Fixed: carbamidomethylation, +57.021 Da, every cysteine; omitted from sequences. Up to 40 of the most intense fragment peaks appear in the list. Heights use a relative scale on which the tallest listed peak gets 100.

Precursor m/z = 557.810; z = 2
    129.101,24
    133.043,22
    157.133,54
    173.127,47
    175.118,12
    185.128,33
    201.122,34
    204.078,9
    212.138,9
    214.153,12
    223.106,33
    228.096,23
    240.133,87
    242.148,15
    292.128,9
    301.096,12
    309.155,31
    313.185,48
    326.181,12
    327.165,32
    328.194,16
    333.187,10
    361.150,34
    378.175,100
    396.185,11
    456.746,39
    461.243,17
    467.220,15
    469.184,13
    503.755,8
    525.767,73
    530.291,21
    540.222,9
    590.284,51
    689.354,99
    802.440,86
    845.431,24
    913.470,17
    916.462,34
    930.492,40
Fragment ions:
175.118,y1+
333.187,y3+
461.243,y4+
590.284,y5+
689.354,y6+
802.440,y7+
930.492,y8+
185.128,b2+
313.185,b3+
913.470,y8-NH3+
456.746,y8-H2O++
157.133,a2+
Plausible peptides:
#1 ALQIVEQASR (90%)
Calculated monoisotopic mass: 1113.6142 Da
Protein match: Large ribosomal subunit protein uL15m (mrpl-15, Q9BPN6)
Position in protein: 12-21
Protein's organism: Caenorhabditis elegans
Observed mass: 1113.605 Da
Residues the ladder does not order: A1-L2, A8-S9

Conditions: Species sampled: Caenorhabditis elegans. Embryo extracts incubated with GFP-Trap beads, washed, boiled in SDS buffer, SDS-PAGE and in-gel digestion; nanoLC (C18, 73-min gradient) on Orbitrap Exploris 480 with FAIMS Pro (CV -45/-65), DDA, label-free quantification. Conditions of this sample: material: embryos; treatment: heat stress (26 °C); extract: GFP-Trap immunoprecipitation. Peptides were produced with trypsin as the protease. How were the spectra acquired? On Orbitrap Exploris 480, using HCD.